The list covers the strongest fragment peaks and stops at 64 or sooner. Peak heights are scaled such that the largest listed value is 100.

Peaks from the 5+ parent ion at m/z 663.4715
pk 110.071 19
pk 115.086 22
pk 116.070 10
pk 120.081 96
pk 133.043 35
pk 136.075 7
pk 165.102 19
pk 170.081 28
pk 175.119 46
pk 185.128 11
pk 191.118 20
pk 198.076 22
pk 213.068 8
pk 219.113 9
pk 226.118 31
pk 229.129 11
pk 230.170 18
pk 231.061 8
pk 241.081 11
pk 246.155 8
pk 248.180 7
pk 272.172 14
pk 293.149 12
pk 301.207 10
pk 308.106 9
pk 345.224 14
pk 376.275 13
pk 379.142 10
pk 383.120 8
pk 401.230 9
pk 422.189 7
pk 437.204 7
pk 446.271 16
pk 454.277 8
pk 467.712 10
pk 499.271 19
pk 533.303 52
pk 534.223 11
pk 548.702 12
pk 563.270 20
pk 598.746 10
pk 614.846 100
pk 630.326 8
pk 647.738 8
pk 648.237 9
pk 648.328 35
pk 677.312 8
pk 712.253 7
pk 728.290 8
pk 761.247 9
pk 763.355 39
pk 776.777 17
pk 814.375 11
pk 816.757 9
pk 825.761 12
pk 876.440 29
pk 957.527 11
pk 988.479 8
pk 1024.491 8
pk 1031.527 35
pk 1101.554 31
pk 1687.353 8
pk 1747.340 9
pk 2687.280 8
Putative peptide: [+229.1629]-AM[+15.9949]DNHS[+79.9663]DS[+79.9663]EEELAAFC[+57.0215]PQLDDSTVAR
Assignment confidence: 99%
PTMs: a TMT 6/10/11-plex tag on the N-terminus, oxidation on M2, phosphorylation on S6, phosphorylation on S8 and carbamidomethylation on C16
Elemental formula: C126[13C]4H204N35[15N]O57P2S2
Backbone bonds with an ion: 16 of 25
Taxon: Homo sapiens
Neutral mass: 3312.321 Da
Fragment annotation:
pk 110.071 19 <Imm-H>
pk 115.086 22 <n/a>
pk 116.070 10 <n/a>
pk 120.081 96 <Imm-F>
pk 133.043 35 <Imm-C(cam)>
pk 136.075 7 <n/a>
pk 165.102 19 <n/a>
pk 170.081 28 <n/a>
pk 175.119 46 <y1>
pk 185.128 11 <int LA>
pk 191.118 20 <int AF-CO>
pk 198.076 22 <n/a>
pk 213.068 8 <n/a>
pk 219.113 9 <int AF>
pk 226.118 31 <int PQ>
pk 229.129 11 <y2-NH3>
pk 230.170 18 <cleaved tag>
pk 231.061 8 <int DD>
pk 241.081 11 <n/a>
pk 246.155 8 <y2>
pk 248.180 7 <n/a>
pk 272.172 14 <n/a>
pk 293.149 12 <n/a>
pk 301.207 10 <b1>
pk 308.106 9 <int FC[+57.0215]>
pk 345.224 14 <y3>
pk 376.275 13 <n/a>
pk 379.142 10 <int AFC[+57.0215]>
pk 383.120 8 <n/a>
pk 401.230 9 <n/a>
pk 422.189 7 <n/a>
pk 437.204 7 <n/a>
pk 446.271 16 <y4>
pk 454.277 8 <n/a>
pk 467.712 10 <n/a>
pk 499.271 19 <b3-CH4SO>
pk 533.303 52 <y5>
pk 534.223 11 <n/a>
pk 548.702 12 <b7 2+>
pk 563.270 20 <b3>
pk 598.746 10 <n/a>
pk 614.846 100 <n/a>
pk 630.326 8 <y6-H2O>
pk 647.738 8 <b9-H3PO4 2+>
pk 648.237 9 <b9-H3PO4 2+ isotope>
pk 648.328 35 <y6>
pk 677.312 8 <b4>
pk 712.253 7 <b10-H3PO4 2+>
pk 728.290 8 <n/a>
pk 761.247 9 <b10 2+>
pk 763.355 39 <y7>
pk 776.777 17 <b11-H3PO4 2+>
pk 814.375 11 <b5>
pk 816.757 9 <b11-H2O 2+>
pk 825.761 12 <b11 2+>
pk 876.440 29 <y8>
pk 957.527 11 <n/a>
pk 988.479 8 <n/a>
pk 1024.491 8 <n/a>
pk 1031.527 35 <n/a>
pk 1101.554 31 <y10>
pk 1687.353 8 <n/a>
pk 1747.340 9 <n/a>
pk 2687.280 8 <n/a>

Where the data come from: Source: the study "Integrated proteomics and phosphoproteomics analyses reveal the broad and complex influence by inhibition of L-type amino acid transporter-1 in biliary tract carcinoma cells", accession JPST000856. Material from Homo sapiens was analysed. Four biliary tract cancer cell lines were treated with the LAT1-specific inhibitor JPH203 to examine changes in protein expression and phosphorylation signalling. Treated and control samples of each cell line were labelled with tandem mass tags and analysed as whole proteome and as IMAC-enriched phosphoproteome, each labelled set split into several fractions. Conditions of this sample: strain: KKU-100; material: biliary tract cancer cells; extract: IMAC phosphopeptide enrichment. Enzymatic digestion was performed using trypsin. What were the spectra measured on? Q Exactive.